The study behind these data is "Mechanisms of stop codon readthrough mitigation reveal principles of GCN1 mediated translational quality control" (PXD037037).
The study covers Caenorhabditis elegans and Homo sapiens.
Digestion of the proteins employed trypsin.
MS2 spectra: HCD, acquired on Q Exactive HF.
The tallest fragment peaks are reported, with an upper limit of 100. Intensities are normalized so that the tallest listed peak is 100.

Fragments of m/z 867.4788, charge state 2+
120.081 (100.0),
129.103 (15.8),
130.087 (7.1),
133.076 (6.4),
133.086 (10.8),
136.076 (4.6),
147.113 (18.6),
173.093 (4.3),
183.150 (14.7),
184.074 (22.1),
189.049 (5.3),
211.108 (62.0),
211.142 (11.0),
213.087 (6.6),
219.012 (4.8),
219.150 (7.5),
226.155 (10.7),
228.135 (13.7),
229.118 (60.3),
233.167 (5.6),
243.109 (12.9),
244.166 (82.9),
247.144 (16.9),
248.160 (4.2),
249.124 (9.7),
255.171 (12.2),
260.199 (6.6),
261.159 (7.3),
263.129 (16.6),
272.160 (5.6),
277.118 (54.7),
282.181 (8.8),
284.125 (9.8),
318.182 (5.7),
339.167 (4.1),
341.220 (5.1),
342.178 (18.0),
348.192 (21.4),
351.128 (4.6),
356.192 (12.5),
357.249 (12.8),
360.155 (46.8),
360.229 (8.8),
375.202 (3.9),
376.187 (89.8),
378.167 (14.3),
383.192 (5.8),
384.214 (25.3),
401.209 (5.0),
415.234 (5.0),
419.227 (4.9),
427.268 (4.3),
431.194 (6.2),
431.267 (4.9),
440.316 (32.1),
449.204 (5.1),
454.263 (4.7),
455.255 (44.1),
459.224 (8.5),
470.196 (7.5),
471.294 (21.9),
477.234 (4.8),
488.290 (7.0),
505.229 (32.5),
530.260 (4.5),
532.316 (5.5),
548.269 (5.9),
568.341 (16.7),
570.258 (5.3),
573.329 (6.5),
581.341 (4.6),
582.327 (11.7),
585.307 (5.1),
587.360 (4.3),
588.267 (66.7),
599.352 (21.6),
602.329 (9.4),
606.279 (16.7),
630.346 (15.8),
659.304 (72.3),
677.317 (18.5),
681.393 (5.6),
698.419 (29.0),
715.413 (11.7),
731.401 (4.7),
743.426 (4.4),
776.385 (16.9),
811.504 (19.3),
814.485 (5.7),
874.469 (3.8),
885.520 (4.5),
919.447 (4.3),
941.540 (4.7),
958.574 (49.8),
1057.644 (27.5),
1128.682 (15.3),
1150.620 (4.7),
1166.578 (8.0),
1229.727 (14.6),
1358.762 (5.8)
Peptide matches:
1. [Acetyl]-SVFETAVFIVQNLPK (99%)
Mods: acetylation on the N-terminus; Calculated mass: 1732.9400 Da; Share of listed intensity explained: 75%; Cleavages seen: 13 of 14; Protein's organism: Caenorhabditis elegans; Precursor neutral mass: 1732.943 Da
Marked peaks: 147.113 y1 +K, 244.166 y2 +P, 357.249 y3 +L, 471.294 y4 +N, 599.352 y5 +Q, 698.419 y6 +V, 811.504 y7 +I, 958.574 y8 +F, 1057.644 y9 +V, 1128.682 y10 +A, 1229.727 y11 +T, 1358.762 y12 +E, 229.118 b2 +[Acetyl]-SV, 376.187 b3 +F, 505.229 b4 +E, 606.279 b5 +T, 677.317 b6 +A, 776.385 b7 +V, 129.103 y1-H2O, 130.087 y1-NH3, 226.155 y2-H2O, 454.263 y4-NH3, 582.327 y5-NH3, 681.393 y6-NH3, 941.540 y8-NH3, 211.108 b2-H2O, 588.267 b5-H2O, 659.304 b6-H2O, 348.192 a3, 477.234 a4, 173.093 int. TA, 183.150 int. LP-CO, 211.142 int. LP, 219.150 int. VF-CO, 228.135 int. VQ, 233.167 int. FI-CO, 243.109 int. QN, 247.144 int. VF, 249.124 int. FE-CO, 261.159 int. FI, 272.160 int. TAV, 277.118 int. FE, 318.182 int. AVF, 341.220 int. IVQ, 342.178 int. VQN, 356.192 int. QNL, 360.155 int. FET-H2O, 360.229 int. VFI, 378.167 int. FET, 419.227 int. TAVF, 431.267 int. AVFI, 449.204 int. FETA, 488.290 int. FIVQ, 120.081 Imm-F